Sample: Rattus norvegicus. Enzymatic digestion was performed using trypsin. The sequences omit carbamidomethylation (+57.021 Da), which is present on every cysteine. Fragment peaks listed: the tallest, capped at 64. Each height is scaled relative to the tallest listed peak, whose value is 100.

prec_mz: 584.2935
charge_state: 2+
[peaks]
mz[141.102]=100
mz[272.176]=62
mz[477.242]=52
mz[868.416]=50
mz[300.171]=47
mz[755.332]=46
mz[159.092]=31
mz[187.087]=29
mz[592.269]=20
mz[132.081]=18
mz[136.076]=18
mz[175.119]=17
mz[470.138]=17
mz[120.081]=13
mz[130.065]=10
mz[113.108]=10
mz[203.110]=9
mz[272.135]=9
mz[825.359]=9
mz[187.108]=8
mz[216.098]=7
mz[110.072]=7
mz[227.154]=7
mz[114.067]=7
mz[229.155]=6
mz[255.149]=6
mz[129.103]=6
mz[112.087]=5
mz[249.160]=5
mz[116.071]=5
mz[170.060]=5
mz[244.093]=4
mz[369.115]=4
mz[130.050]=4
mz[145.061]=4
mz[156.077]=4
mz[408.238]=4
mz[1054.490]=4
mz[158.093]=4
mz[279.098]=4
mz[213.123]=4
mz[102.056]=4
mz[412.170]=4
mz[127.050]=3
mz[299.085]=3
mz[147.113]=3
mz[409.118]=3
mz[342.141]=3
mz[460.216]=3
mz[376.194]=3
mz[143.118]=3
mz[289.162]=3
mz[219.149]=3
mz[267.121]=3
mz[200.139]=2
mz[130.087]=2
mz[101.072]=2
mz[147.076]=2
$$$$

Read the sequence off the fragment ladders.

In neutral form, the 2+ precursor at m/z 584.2935 has a mass of 1166.572 Da.

y series, C-terminal end first, starting from the mass of water plus a proton (19.018):
y1 175.119: +156.101 = R
y2 289.162: +114.043 = N
y3 376.194: +87.032 = S
y4 477.242: +101.048 = T
y5 592.269: +115.027 = D
y6 755.332: +163.063 = Y
y7 868.416: +113.084 = L/I
y8 1054.490: +186.074 = W
Remainder from the last y ion to MH+: 113.09 = L/I

The matched peptide is LWIYDTSNR, calculated mass 1166.572 Da. The mass differences alone cannot distinguish L from I.

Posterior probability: 99%
Interpreted peaks: {"175.119": "y1", "289.162": "y2", "376.194": "y3", "477.242": "y4", "592.269": "y5", "755.332": "y6", "868.416": "y7", "1054.490": "y8", "300.171": "b2", "158.093": "y1-NH3", "272.135": "y2-NH3", "460.216": "y4-NH3", "272.176": "a2", "279.098": "int. YD", "112.087": "imm. R-NH3", "136.076": "imm. Y", "159.092": "imm. W"}